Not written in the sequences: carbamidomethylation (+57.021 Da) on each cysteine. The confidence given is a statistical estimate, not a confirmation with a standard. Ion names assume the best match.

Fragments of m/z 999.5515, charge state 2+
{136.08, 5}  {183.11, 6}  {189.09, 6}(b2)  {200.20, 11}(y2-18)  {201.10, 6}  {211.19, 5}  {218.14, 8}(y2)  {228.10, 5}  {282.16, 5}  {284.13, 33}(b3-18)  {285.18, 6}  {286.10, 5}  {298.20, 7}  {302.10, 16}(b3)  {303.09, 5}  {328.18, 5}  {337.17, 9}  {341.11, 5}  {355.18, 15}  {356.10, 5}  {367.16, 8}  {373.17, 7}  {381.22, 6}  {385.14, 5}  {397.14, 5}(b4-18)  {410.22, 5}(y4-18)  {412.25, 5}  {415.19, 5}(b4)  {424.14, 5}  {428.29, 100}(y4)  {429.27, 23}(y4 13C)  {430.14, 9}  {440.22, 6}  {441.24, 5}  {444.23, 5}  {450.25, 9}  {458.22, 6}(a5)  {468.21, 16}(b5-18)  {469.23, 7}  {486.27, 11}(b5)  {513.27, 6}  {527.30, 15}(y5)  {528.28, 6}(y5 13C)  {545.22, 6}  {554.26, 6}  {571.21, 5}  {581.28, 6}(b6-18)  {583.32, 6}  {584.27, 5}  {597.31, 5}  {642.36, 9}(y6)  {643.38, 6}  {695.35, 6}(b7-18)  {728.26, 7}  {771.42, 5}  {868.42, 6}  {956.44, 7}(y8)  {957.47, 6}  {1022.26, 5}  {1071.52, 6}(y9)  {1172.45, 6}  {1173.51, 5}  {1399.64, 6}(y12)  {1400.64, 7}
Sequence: TSIIAINLTDWQDVPLAK
Confidence in the match: 99%
Calculated mass: 1997.0833 Da; Precursor mass error: +2.6 ppm; Share of listed intensity explained: 54%; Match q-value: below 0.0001; Protein match: ROK domain containing protein (Tery_2875, Q110M6); Species: Trichodesmium erythraeum

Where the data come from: Source species: Trichodesmium erythraeum IMS101. Sample conditions: strain: IMS101. Cleavage enzyme: trypsin. Measured on Orbitrap Fusion. Fragment m/z values are accurate only to about 0.5.